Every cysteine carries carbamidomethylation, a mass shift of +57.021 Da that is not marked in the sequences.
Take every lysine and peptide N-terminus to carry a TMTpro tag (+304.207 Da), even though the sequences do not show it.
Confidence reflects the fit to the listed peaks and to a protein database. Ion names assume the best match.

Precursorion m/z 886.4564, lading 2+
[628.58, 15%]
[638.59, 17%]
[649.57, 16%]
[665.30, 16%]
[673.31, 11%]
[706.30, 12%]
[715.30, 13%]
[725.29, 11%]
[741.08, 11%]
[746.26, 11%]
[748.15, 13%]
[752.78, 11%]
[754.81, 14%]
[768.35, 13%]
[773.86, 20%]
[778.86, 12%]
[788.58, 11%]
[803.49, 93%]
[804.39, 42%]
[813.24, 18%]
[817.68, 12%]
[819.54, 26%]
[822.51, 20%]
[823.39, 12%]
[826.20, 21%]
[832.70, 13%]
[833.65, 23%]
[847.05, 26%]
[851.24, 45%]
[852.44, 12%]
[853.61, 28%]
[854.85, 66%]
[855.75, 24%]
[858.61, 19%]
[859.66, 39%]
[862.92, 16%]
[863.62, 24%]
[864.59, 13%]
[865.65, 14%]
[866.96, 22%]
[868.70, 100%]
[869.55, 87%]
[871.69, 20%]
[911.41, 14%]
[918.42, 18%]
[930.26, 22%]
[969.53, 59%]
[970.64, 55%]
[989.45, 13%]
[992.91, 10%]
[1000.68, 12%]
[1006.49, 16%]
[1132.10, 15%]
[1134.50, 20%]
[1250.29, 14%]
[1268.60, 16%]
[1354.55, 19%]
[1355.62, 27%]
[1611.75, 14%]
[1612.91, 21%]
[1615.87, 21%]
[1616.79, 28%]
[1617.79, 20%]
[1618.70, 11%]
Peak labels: 746.26 is y(6); 803.49 is y(7) +G; 918.42 is y(8) +D; 1134.50 is y(10) +SE; 649.57 is y(11)^2 +Y; 1354.55 is y(12) +G; 638.59 is b(3) +LGY; 725.29 is b(4) +S; 969.53 is b(6) +ED; 1268.60 is b(9) +GLE; 804.39 is y(7)+i
Match: LGYSEDGLEELSR, 99%
Modifications: only the fixed ones
Formula: C70[13C]7H123N17[15N]2O28
Monoisotopic mass: 1770.8960 Da
Matched intensity: 21%
Cleavages seen: 8 of 12
Residues the ladder does not order: L8-E9, E10-R13

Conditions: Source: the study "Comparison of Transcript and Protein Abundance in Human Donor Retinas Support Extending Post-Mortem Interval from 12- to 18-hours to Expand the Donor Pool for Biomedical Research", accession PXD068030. The material is from Homo sapiens. Conditions of this sample: material: retina (macular punch inferior to fovea); mixed in multiplex: post-mortem interval 12 h and 18 h, 7 donors; fraction: high pH fraction 17% acetonitrile. Proteins were subjected to digestion with trypsin. Instrument used: Orbitrap Eclipse. Fragmentation used: CID. Fragment tolerance: 0.5 m/z.